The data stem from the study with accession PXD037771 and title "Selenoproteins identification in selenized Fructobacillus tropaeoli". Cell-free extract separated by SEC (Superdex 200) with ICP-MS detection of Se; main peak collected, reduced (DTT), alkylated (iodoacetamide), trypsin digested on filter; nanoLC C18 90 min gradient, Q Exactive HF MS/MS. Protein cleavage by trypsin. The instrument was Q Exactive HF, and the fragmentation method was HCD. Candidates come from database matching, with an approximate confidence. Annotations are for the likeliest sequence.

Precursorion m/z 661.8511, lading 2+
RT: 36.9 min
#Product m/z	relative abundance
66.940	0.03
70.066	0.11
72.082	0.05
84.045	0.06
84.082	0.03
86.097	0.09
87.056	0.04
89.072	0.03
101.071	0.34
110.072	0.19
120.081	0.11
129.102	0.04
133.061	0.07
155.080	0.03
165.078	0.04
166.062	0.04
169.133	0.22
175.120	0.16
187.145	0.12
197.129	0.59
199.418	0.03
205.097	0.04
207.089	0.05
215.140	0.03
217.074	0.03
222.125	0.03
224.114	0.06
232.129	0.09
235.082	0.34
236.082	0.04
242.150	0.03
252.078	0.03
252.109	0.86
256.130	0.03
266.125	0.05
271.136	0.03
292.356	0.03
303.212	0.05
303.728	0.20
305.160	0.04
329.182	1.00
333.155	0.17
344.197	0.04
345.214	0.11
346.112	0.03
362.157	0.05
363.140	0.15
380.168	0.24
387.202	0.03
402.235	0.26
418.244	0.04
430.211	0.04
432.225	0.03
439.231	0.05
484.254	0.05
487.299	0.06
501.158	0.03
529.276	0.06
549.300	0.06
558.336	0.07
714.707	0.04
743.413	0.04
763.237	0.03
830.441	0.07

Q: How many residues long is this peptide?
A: It has 12 residues.

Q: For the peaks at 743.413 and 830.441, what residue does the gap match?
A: The gap comes to 87.028. The residue that fits is serine (S), residue mass 87.032.

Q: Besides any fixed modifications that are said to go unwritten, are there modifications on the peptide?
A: No, there is none to report.

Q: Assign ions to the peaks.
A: Imm-Q-NH3 84.045, Imm-L/I 86.097, a1 87.056, Imm-Q 101.071, Imm-H 110.072, y1 175.120, a2 224.114, b2-NH3 235.082, b2 252.109, internal QLS 329.182, b3-H2O 362.157, b3-NH3 363.140, b3 380.168, y4 487.299, y5 558.336, y7 743.413, y8 830.441

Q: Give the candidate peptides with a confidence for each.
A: NHQLSNAAAQIR (99%)